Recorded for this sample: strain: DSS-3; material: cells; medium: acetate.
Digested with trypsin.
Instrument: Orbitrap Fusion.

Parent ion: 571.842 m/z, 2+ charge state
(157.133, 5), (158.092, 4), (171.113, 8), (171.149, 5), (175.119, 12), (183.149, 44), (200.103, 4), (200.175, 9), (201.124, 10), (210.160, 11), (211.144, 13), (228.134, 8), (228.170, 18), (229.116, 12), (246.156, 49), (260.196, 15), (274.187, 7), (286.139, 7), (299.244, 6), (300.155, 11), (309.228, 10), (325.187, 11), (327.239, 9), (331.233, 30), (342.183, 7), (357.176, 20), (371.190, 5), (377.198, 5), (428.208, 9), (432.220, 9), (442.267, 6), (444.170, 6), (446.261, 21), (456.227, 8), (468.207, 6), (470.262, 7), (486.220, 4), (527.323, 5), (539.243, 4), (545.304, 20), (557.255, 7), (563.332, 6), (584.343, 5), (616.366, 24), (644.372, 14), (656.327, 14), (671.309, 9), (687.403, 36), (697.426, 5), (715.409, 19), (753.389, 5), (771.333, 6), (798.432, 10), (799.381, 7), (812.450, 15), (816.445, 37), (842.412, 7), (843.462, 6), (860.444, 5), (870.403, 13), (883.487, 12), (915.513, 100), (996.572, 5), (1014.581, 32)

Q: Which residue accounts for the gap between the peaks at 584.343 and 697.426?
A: The distance between the peaks is 113.083, which fits the residue mass of leucine or isoleucine (L/I), 113.084.

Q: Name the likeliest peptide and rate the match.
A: KVVEAGIDALK (confidence 99%)

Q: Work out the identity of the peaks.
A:
915.513	y9
816.445	y8
687.403	y7
1014.581	y10
331.233	y3
616.366	y6
446.261	y4
357.176	internal-VEAG
228.170	b2
260.196	y2
812.450	b8
211.144	b2-NH3
229.116	internal-VE
883.487	b9
210.160	b2-H2O
300.155	internal-VEA
798.432	y8-H2O
201.124	internal-VE-CO
309.228	b3-H2O
327.239	b3
200.175	a2
171.113	internal-GI
286.139	internal-GID
299.244	a3
563.332	p-NH3++
996.572	b10
527.323	b5
584.343	b6
697.426	b7
371.190	internal-EAGI
Apparently also in the isolation window: VQGRDDQAQAVLADAR, 3+, precursor 571.63. Ions: y1 175.119, b2 228.134, y2 246.156, y4 432.220, y5 545.304, y6 644.372, b6 671.309, y7 715.409, y8 843.462, b8 870.403